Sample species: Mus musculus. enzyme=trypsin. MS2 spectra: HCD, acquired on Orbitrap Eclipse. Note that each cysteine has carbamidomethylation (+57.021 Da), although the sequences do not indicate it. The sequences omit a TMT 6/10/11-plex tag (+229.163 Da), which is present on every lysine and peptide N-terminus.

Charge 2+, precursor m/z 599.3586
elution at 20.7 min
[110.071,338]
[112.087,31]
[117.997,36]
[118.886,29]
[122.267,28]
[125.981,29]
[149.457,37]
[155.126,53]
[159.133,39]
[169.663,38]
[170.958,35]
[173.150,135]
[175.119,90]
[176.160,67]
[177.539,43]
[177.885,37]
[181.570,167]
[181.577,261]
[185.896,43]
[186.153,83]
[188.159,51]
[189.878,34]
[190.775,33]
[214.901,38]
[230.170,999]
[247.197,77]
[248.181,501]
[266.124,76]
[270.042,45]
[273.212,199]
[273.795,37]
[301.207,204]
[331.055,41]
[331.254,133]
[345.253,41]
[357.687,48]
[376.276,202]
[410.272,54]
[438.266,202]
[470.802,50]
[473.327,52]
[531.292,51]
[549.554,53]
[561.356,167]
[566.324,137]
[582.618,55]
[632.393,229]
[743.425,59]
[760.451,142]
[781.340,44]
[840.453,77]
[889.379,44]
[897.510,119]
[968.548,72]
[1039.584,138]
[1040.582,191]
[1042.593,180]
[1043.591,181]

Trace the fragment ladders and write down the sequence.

Taking the precursor at m/z 599.3586 with its charge of 2+, we get a neutral mass of 1196.703 Da.

Reading the y ions from the C-terminus, with water plus a proton (19.018) as the start:
y1 376.276: +357.258 = K(+229.16)
y3 561.356: +185.080 = perhaps A + N, or G + Q (order unknown)
y4 632.393: +71.037 = A
y5 760.451: +128.058 = Q
y6 897.510: +137.059 = H
How far from the last y ion to MH+? 300.20 = A with the terminal +229.16

The b-ion series, read from the N-terminus, with a start of 1.007 (one proton):
b1 301.207: +300.200 = A with the terminal +229.16
b2 438.266: +137.059 = H
b3 566.324: +128.058 = Q

The steps fix AHQA[185.080 Da]K, where a mass stands for residues that they leave open.

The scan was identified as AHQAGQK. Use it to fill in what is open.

Gap 185.080 -> GQ (185.080)
Its calculated mass is 1196.703 Da, and the precursor gives 1196.703.

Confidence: near certain, 98%
Fragment assignments: 376.276: y1, 561.356: y3, 632.393: y4, 760.451: y5, 897.510: y6, 301.207: b1, 438.266: b2, 566.324: b3, 743.425: y5-NH3, 273.212: a1, 410.272: a2, 110.071: immonium H, 230.170: intact tag